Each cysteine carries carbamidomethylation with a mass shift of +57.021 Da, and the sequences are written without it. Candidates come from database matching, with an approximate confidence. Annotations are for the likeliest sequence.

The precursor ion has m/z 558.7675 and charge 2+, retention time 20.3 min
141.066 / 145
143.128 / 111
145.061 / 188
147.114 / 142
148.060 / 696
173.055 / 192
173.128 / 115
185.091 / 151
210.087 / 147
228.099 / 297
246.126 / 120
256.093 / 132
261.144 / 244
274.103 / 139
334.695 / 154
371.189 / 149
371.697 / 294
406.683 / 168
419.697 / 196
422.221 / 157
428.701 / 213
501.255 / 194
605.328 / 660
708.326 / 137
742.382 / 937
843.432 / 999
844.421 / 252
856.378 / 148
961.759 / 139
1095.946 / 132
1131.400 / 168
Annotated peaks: 148.060 [y1] | 261.144 [y2] | 605.328 [y5] | 742.382 [y6] | 371.697 [y6²⁺] | 843.432 [y7] | 422.221 [y7²⁺] | 501.255 [y9²⁺] | 173.055 [b2] | 274.103 [b3] | 856.378 [b8] | 428.701 [b8²⁺] | 256.093 [b3-H2O] | 419.697 [b8-H2O²⁺] | 145.061 [a2]
Proposed sequence: DGTTHRTSLE [99%]
Elemental formula: C44H73N15O19
Mass error: -0.2 ppm
Bonds covered: 7 of 9
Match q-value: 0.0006
Source protein: Argininosuccinate synthase (ASS1, A0A3Q2HRU5)
Protein positions: 318-327
Taxon: Equus caballus
Observed mass: 1115.520 Da
Peptide ends: one end was not made by the enzyme
Stretches of unproven order: R6-S8

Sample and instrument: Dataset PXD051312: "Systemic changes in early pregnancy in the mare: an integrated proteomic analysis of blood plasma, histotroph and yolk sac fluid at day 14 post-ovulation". This one is from Equus caballus. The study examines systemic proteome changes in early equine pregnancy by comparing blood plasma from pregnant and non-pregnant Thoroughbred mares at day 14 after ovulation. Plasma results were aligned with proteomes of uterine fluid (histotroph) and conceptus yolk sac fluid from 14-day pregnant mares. Protease used: trypsin. Fragmented using HCD.